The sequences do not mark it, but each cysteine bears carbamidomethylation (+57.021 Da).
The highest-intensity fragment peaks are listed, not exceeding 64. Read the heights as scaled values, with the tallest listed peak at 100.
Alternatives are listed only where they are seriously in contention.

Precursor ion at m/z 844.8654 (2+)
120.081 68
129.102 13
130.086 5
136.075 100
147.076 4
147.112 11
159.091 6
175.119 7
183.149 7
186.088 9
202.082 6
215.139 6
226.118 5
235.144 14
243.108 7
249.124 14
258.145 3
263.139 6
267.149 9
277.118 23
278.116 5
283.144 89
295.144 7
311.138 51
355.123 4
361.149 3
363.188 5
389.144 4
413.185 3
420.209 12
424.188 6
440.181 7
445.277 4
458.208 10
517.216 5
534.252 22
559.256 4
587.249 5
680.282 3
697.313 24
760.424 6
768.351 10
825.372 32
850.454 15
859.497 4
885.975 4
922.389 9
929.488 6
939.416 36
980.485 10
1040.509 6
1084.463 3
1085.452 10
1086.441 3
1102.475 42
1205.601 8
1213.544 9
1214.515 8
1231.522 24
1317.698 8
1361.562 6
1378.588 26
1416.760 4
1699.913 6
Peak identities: 120.081 imm. F, 129.102 y1-H2O, 130.086 y1-NH3, 136.075 imm. Y, 147.112 y1, 243.108 int(NGA), 249.124 int(FE-CO), 258.145 y2-H2O, 267.149 int(FF-CO), 277.118 int(FE), 283.144 a2, 295.144 int(FF), 311.138 b2, 363.188 y3, 413.185 y8^2, 420.209 y4, 424.188 int(FFE), 440.181 int(FEY), 458.208 b3, 534.252 y5, 559.256 a4, 587.249 b4, 680.282 y6-NH3, 697.313 y6, 768.351 y7, 825.372 y8, 922.389 y9-NH3, 939.416 y9, 1084.463 y10-H2O, 1085.452 y10-NH3, 1102.475 y10, 1231.522 y11, 1361.562 y12-NH3, 1378.588 y12
Assignment: YFFEYNGAYNGSEK (99%)
Mods: none | Molecular formula: C79H101N17O25 | Share of listed intensity explained: 78% | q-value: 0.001 | Neutral mass: 1687.716 Da | Stretches of unproven order: Y1-F2, S12-E13

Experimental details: Digest: trypsin. Mass spectrometer: Q Exactive HF. Fragmentation method: HCD.